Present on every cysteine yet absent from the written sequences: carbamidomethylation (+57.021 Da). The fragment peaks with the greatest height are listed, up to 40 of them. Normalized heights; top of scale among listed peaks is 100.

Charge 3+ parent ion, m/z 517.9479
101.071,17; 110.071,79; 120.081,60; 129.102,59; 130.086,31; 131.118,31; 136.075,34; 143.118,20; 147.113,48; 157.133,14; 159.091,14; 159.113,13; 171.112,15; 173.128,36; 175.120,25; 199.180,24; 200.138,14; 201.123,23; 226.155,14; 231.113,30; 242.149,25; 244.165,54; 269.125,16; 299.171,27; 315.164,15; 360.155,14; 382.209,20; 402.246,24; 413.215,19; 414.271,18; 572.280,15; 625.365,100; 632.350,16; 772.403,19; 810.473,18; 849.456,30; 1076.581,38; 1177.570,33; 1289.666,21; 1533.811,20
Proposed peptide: QFTVNLSHPGNLPK
Reliability: probable, 90%
PTMs: none; Elemental formula: C70H110N20O20; Precursor error: +0.9 ppm; Explained intensity: 63%; Bonds covered: 5 of 13; Precursor neutral mass: 1550.822 Da
Explained peaks:
101.071,17 "a1"; 110.071,79 "Imm-H"; 120.081,60 "Imm-F"; 129.102,59 "y1-H2O"; 130.086,31 "y1-NH3"; 131.118,31 "?"; 136.075,34 "?"; 143.118,20 "?"; 147.113,48 "y1"; 157.133,14 "?"; 159.091,14 "?"; 159.113,13 "?"; 171.112,15 "?"; 173.128,36 "int TV-CO"; 175.120,25 "?"; 199.180,24 "?"; 200.138,14 "?"; 201.123,23 "int TV"; 226.155,14 "y2-H2O"; 231.113,30 "?"; 242.149,25 "?"; 244.165,54 "y2"; 269.125,16 "int PGN"; 299.171,27 "?"; 315.164,15 "int TVN"; 360.155,14 "b3-NH3"; 382.209,20 "int PGNL"; 402.246,24 "?"; 413.215,19 "?"; 414.271,18 "?"; 572.280,15 "b5-H2O"; 625.365,100 "y6"; 632.350,16 "?"; 772.403,19 "b7-H2O"; 810.473,18 "?"; 849.456,30 "y8"; 1076.581,38 "y10"; 1177.570,33 "b11-H2O"; 1289.666,21 "?"; 1533.811,20 "?"

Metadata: Cleaved with trypsin. Fragment peaks have been charge-reduced to 1+ wherever their charge could be determined.